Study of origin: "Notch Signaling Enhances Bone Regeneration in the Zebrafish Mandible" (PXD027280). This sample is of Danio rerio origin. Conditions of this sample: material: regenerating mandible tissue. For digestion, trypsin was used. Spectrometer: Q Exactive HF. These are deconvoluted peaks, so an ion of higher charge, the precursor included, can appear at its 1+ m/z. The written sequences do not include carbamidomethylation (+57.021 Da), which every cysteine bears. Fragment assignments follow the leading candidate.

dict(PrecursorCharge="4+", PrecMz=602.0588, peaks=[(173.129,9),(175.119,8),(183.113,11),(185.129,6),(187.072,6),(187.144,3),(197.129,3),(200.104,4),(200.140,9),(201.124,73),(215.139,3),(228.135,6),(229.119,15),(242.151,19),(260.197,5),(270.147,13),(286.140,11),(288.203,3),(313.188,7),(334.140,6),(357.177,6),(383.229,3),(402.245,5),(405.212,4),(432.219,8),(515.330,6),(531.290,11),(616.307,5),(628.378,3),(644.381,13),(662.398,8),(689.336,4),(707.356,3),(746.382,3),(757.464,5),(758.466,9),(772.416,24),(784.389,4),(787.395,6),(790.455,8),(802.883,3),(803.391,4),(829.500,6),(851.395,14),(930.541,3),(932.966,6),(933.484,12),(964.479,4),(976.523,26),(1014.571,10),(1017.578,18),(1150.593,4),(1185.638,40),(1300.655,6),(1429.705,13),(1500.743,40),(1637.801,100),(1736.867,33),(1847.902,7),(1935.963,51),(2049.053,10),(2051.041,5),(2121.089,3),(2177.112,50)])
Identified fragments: 175.12 y1 +R, 1014.57 y8, 1300.66 y11 +NGD, 1429.71 y12 +E, 1500.74 y13 +A, 1637.80 y14 +H, 1736.87 y15 +V, 932.97 y16^2 +Q, 1935.96 y17 +A, 2049.05 y18 +I, 2177.11 y20 +GA, 229.12 b2 +DL, 286.14 b3 +G, 357.18 b4 +A, 976.52 b10, 1847.90 y16-NH3, 201.12 a2, 185.13 internal AI, 200.10 internal AQ, 200.14 internal QV-CO, 228.14 internal QV, 242.15 internal LGA, 313.19 internal IAQ
Likeliest peptide: DLGAIAQVHAENGDIIAEEQRR
Chance of being right: 98%
Other contenders: none
PTMs: none
Share of listed intensity explained: 62%
Bonds covered: 12 of 21
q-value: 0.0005
Protein: Dihydropyrimidinase-related protein 2b isoform X1 (dpysl2b, A0AC58GKC7)
Protein positions: 261-282
Organism: Danio rerio
Residues the ladder does not order: D1-L2, N12-D14, I15-R21